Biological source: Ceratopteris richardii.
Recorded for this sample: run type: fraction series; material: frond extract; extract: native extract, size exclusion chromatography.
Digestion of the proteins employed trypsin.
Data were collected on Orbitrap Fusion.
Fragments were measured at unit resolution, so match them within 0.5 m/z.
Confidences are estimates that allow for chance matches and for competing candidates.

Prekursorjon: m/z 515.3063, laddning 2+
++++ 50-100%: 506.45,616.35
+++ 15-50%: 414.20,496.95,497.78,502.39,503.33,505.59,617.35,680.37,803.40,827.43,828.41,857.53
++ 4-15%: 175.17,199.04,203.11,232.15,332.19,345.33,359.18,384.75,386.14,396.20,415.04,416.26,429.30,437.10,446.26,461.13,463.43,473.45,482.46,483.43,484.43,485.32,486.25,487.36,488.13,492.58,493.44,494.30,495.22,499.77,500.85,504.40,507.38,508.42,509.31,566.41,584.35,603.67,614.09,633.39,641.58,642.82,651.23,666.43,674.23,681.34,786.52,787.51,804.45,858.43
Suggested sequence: TAAGIVASIAR
Chance of being right: 99%
Other contenders: none
Mods: none; Molecular formula: C44H80N14O14; Mass error: +0.2 ppm; Intensity explained: 37%; Cleavages seen: 6 of 10; Species: Ceratopteris richardii; Precursor neutral mass: 1028.598 Da
Fragment assignments:
y1 175.17
y3 359.18
b5-H2O 396.20
b5 414.20
b5 isotope 415.04
y4 446.26
b6-H2O 495.22
prec-H2O^2+ 506.45
b7-H2O 566.41
b7 584.35
y6 616.35
y6 isotope 617.35
y8 786.52
y9 857.53
y9 isotope 858.43